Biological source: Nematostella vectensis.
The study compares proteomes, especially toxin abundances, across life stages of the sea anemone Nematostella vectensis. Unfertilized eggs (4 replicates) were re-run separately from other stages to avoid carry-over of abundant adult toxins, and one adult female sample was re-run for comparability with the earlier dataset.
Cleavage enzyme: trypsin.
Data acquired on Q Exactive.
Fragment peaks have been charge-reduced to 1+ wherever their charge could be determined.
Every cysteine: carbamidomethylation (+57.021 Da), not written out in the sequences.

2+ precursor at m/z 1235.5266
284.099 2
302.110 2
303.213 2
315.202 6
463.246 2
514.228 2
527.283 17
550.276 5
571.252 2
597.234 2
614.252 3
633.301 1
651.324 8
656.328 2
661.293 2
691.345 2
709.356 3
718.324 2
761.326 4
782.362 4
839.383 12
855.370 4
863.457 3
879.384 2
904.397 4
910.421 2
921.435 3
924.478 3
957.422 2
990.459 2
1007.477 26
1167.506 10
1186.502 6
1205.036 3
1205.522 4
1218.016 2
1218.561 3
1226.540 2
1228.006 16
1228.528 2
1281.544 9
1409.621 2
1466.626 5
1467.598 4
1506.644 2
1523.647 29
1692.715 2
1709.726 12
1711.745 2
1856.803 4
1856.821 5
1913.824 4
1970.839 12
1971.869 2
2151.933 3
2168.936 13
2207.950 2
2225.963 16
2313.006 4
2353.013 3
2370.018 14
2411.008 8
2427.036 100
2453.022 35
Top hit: [Carbamyl]-GGSGPTGGFWGGQNCPAGMTSCRK
Probability correct: 85%
Alternatives: none found
Mods: carbamylation on the N-terminus; Backbone bonds with an ion: 21 of 23; Protein match: N.vectensis toxin 7 (P0DQR3); Protein positions: 48-71; Precursor neutral mass: 2469.039 Da
Ion assignments:
284.099 2 b4-H2O
302.110 2 b4
303.213 2 y2
315.202 6 ?
463.246 2 y3
514.228 2 ?
527.283 17 ?
550.276 5 y4
571.252 2 ?
597.234 2 ?
614.252 3 b8
633.301 1 ?
651.324 8 y5
656.328 2 ?
661.293 2 ?
691.345 2 ?
709.356 3 ?
718.324 2 ?
761.326 4 b9
782.362 4 y6
839.383 12 y7
855.370 4 y15++
863.457 3 ?
879.384 2 ?
904.397 4 ?
910.421 2 y8
921.435 3 ?
924.478 3 ?
957.422 2 y17++
990.459 2 y9-NH3
1007.477 26 y9
1167.506 10 y10
1186.502 6 ?
1205.036 3 ?
1205.522 4 ?
1218.016 2 ?
1218.561 3 ?
1226.540 2 ?
1228.006 16 ?
1228.528 2 ?
1281.544 9 y11
1409.621 2 y12
1466.626 5 y13
1467.598 4 ?
1506.644 2 ?
1523.647 29 y14
1692.715 2 y15-NH3
1709.726 12 y15
1711.745 2 ?
1856.803 4 y16
1856.821 5 ?
1913.824 4 y17
1970.839 12 y18
1971.869 2 ?
2151.933 3 y20-NH3
2168.936 13 y20
2207.950 2 y21-H2O
2225.963 16 y21
2313.006 4 y22
2353.013 3 y23-NH3
2370.018 14 y23
2411.008 8 ?
2427.036 100 ?
2453.022 35 ?